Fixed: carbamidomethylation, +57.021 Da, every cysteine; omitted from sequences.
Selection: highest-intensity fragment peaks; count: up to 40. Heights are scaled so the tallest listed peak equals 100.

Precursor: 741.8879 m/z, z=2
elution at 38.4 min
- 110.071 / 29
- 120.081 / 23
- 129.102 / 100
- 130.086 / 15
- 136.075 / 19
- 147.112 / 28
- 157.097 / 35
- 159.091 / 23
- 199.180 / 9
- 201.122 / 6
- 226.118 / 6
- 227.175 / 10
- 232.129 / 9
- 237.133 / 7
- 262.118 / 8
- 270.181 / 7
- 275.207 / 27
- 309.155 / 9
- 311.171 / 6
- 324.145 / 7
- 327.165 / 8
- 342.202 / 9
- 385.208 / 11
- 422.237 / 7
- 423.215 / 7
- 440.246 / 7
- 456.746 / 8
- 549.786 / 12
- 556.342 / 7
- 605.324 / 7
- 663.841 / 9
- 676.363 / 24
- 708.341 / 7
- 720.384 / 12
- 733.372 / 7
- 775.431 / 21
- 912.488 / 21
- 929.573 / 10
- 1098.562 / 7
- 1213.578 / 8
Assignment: [+43.0058]-ILDWHVANTDKK
Estimated confidence: high, 99%
Formula: C66H103N19O20
Calculated monoisotopic mass: 1481.7627 Da
Matched intensity: 72%
Bond coverage: 9 of 11
Measured neutral mass: 1481.761 Da
Residues the ladder does not order: N8-D10
Peak assignments:
- 110.071 / 29 "H immonium"
- 120.081 / 23 "unknown"
- 129.102 / 100 "a1"
- 130.086 / 15 "y1-NH3"
- 136.075 / 19 "unknown"
- 147.112 / 28 "y1"
- 157.097 / 35 "b1"
- 159.091 / 23 "W immonium"
- 199.180 / 9 "unknown"
- 201.122 / 6 "unknown"
- 226.118 / 6 "unknown"
- 227.175 / 10 "unknown"
- 232.129 / 9 "unknown"
- 237.133 / 7 "int(HV)"
- 262.118 / 8 "unknown"
- 270.181 / 7 "b2"
- 275.207 / 27 "y2"
- 309.155 / 9 "unknown"
- 311.171 / 6 "unknown"
- 324.145 / 7 "int(WH)"
- 327.165 / 8 "unknown"
- 342.202 / 9 "unknown"
- 385.208 / 11 "b3"
- 422.237 / 7 "unknown"
- 423.215 / 7 "int(WHV)"
- 440.246 / 7 "unknown"
- 456.746 / 8 "y8++"
- 549.786 / 12 "y9++"
- 556.342 / 7 "unknown"
- 605.324 / 7 "y5"
- 663.841 / 9 "y11++"
- 676.363 / 24 "y6"
- 708.341 / 7 "b5"
- 720.384 / 12 "unknown"
- 733.372 / 7 "precursor-NH3++"
- 775.431 / 21 "y7"
- 912.488 / 21 "y8"
- 929.573 / 10 "unknown"
- 1098.562 / 7 "y9"
- 1213.578 / 8 "y10"

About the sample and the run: Organism: Homo sapiens. Experimental condition: run type: fraction series; strain: MHCC97H; material: cells; health: hepatocellular carcinoma; method: Q Exactive, data-dependent LC-MS/MS. Peptides were fragmented with HCD.